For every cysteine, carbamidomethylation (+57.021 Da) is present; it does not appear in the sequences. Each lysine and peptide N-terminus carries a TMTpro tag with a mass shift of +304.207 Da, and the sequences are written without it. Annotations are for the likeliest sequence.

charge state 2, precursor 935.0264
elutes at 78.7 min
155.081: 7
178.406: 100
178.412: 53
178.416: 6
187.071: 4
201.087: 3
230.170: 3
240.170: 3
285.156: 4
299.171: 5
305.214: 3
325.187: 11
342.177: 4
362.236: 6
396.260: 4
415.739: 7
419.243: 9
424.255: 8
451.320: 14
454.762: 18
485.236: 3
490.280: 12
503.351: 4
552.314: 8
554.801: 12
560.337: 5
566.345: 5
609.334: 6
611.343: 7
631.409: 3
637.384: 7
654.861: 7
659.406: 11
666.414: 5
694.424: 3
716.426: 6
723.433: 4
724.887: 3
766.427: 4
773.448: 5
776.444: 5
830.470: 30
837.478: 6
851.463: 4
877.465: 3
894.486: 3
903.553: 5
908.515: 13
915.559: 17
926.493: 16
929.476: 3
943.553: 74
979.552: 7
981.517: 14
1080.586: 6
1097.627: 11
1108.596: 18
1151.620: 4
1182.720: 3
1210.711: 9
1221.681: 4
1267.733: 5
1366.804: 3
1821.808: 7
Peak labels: b8 = 943.553; b7 = 830.470; a8 = 915.559; y10 = 926.493; internal GGLP = 325.187; b10 = 1097.627; b4 = 659.406; b11 = 1210.711; internal PGIGV = 424.255; internal PGIGVQ = 552.314; b1 = 362.236; b5 = 716.426; b12 = 1267.733; b3 = 560.337; internal QGL = 299.171; b6 = 773.448; internal GVQ = 285.156; internal GVQG = 342.177; y2-H2O = 187.071; y5-H2O = 485.236; cleaved tag = 305.214; a11 = 1182.720; a4 = 631.409; b13 = 1366.804
Plausible peptides:
1) GPTVGGGLPGIGVQGLEG | confident
Modifications: only the fixed ones | Formula: C76[13C]7H138N20[15N]2O26 | Precursor mass error: +2.9 ppm | Share of listed intensity explained: 38% | Source protein: Neuroblast differentiation-associated protein AHNAK (AHNAK, Q09666) | Precursor neutral mass: 1868.038 Da | Specificity: one end was not made by the enzyme | Order not fixed by the main ion series: P2-T3, P9-G10, Q14-G18

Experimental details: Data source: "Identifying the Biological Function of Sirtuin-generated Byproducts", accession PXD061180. Sample from Homo sapiens. Conditions of this sample: strain: HCT116; material: cell lysate; extract: soluble fraction after 48-58 °C heat gradient; multiplexed treatments: water control, O-acetyl-ADP-ribose, ADP-ribose, nicotinamide, NAD, AMP (1 mM each). Digestion: trypsin. The measurements used Orbitrap Fusion Lumos as the mass spectrometer and HCD for fragmentation.